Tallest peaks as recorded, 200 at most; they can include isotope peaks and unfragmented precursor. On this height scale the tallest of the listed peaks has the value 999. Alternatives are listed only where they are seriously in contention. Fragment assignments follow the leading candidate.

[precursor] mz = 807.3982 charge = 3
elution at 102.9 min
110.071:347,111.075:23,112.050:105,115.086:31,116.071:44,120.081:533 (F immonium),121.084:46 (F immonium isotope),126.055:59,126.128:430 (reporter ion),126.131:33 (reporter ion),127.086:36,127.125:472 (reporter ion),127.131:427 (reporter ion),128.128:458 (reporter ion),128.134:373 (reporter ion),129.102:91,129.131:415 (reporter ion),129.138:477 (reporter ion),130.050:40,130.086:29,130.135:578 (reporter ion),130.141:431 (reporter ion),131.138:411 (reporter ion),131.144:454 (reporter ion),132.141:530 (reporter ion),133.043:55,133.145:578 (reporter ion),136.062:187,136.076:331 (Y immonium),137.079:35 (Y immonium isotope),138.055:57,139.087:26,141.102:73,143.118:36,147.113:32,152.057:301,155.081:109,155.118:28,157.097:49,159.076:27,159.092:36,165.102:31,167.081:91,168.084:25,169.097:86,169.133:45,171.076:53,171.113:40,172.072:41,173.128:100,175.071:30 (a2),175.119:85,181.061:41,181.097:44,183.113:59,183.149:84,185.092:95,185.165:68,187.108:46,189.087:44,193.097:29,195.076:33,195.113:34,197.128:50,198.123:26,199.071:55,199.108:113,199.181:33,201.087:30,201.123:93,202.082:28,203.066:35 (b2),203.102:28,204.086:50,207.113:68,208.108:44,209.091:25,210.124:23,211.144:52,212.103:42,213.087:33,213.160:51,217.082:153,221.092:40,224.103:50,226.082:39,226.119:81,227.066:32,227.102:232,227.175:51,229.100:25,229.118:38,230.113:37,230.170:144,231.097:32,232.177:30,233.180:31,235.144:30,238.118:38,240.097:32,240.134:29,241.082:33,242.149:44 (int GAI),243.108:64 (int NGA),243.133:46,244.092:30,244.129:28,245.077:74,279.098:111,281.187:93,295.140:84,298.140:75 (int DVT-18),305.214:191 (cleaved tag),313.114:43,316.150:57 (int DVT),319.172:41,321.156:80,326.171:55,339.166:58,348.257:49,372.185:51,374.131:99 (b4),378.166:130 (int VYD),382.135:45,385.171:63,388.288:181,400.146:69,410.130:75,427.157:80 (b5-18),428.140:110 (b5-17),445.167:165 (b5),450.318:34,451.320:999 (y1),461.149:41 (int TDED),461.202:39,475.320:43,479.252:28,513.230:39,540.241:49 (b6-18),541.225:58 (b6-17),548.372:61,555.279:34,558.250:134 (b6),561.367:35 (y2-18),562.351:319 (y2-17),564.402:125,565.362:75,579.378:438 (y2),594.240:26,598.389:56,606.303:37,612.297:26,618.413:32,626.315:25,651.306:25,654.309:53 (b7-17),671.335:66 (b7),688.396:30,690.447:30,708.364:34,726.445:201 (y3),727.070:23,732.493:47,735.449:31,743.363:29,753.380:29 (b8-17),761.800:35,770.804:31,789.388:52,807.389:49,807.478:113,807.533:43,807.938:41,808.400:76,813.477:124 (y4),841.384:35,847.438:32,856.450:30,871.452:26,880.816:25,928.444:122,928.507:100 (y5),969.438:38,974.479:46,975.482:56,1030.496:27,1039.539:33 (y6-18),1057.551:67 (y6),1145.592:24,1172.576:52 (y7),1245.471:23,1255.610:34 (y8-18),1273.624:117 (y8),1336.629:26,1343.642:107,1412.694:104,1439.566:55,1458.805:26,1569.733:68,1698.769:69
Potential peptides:
* DSNGAILVYDVTDEDSFQK(+304.21), confident, 99%
PTMs: a TMTpro tag on K19
Calculated mass: 2419.1716 Da
Explained intensity: 56%
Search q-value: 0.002

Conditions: Sample: Rattus norvegicus. Sample conditions: material: hippocampus; time: young adult (8 weeks old at start); extract: phosphopeptide enrichment; tmt mix: ethanol gavage and water gavage rats; fraction: 10. The proteins underwent trypsin digestion. MS instrument: Q Exactive HF.